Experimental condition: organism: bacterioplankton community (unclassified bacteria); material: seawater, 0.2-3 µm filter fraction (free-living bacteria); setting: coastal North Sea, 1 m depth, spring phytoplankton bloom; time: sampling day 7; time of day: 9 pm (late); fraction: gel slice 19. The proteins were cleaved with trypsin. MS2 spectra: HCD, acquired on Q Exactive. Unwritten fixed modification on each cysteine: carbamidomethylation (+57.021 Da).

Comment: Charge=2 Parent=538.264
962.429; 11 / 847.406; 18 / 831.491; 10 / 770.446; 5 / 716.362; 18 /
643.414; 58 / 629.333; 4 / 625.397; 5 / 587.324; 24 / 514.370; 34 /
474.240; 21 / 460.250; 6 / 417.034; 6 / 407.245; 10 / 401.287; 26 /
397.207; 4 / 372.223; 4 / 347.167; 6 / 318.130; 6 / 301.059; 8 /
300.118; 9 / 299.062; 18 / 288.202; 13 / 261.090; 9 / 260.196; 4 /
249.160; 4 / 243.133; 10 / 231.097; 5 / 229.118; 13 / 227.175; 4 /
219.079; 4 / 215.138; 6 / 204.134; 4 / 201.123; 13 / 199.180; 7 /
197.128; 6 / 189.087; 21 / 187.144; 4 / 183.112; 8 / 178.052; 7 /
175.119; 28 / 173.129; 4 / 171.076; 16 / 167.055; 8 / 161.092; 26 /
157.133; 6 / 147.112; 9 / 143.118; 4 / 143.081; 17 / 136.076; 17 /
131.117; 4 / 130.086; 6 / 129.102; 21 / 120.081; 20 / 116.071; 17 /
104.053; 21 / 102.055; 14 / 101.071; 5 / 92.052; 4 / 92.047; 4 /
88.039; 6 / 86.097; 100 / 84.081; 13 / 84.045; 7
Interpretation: LDMEINQGR, confident
Modifications: none | Bond coverage: 6 of 8 | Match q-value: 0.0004
Peak annotations: 84.045 is Imm-E-H2O, 86.097 is Imm-L/I, 88.039 is Imm-D, 101.071 is Imm-Q, 102.055 is Imm-E, 104.053 is Imm-M, 175.119 is y1, 201.123 is a2, 229.118 is b2, 474.240 is y4, 587.324 is y5, 716.362 is y6, 847.406 is y7, 962.429 is y8